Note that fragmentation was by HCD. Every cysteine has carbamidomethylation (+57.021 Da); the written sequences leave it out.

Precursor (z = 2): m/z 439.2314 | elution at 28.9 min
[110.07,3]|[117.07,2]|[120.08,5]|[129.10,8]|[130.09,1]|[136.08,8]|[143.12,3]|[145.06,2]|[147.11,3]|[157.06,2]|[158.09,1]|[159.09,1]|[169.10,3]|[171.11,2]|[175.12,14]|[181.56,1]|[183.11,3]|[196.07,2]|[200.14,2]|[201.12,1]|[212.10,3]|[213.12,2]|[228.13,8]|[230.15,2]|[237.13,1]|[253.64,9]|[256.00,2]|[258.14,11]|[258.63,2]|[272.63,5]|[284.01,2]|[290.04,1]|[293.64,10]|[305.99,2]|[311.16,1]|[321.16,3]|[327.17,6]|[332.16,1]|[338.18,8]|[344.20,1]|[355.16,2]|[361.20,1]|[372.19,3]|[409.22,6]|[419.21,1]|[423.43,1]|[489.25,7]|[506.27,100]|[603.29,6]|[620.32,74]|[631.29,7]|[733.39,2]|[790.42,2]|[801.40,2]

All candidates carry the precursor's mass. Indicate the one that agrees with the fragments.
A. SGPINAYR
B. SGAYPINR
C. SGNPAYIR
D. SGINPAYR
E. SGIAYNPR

D
For the b and y ions, the match counts are 6 for A, 4 for B, 4 for C, 11 for D and 6 for E.

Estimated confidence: 99%
Assigned peaks:
- 117.07: a2
- 136.08: Imm-Y
- 143.12: int(GI-CO)
- 145.06: b2
- 158.09: y1-NH3
- 169.10: int(PA)
- 171.11: int(GI)
- 175.12: y1
- 200.14: int(IN-CO)
- 212.10: int(NP)
- 228.13: int(IN)
- 230.15: a3
- 253.64: y4 2+
- 258.14: b3
- 321.16: y2-NH3
- 332.16: int(PAY)
- 338.18: y2
- 355.16: b4-NH3
- 372.19: b4
- 409.22: y3
- 489.25: y4-NH3
- 506.27: y4
- 603.29: y5-NH3
- 620.32: y5
- 733.39: y6
- 790.42: y7